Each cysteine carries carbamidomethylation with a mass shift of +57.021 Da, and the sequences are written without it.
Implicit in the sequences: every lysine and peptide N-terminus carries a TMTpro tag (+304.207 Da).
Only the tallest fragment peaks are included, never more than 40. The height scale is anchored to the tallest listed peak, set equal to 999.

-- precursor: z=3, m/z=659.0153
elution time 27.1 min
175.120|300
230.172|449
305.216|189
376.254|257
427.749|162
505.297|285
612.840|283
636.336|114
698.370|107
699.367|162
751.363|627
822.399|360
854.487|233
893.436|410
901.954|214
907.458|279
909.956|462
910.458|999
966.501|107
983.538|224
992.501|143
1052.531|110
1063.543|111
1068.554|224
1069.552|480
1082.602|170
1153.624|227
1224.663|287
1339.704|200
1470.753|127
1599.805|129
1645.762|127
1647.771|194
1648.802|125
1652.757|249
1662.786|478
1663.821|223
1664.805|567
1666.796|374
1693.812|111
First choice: AEMDAAVESCKR
Chance of being right: 99%
Elemental formula: C69[13C]14H141N19[15N]4O27S2
Monoisotopic mass: 1974.0160 Da
Intensity explained: 44%
Bonds covered: 9 of 11
Species: Mus musculus
Measured neutral mass: 1974.024 Da
Order taken from the database: S9-K11
Annotation: b4 (751.363), b6 (893.436), b5 (822.399), y1 (175.120), y8 (1224.663), b2 (505.297), y8^2+ (612.840), b1 (376.254), y4 (854.487), y7 (1153.624), y5 (983.538), y9 (1339.704), intact tag (305.216), y6 (1082.602), y4^2+ (427.749), b7 (992.501), y11 (1599.805), y10 (1470.753), b3 (636.336), y5-NH3 (966.501)

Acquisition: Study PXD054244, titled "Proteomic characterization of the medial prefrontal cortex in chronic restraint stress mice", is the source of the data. The sample material stems from Mus musculus. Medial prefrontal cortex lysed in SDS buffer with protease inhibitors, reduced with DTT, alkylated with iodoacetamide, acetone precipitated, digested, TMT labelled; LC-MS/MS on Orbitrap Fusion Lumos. Sample conditions: material: medial prefrontal cortex. Proteins were proteolysed with trypsin. Recorded on Orbitrap Fusion Lumos.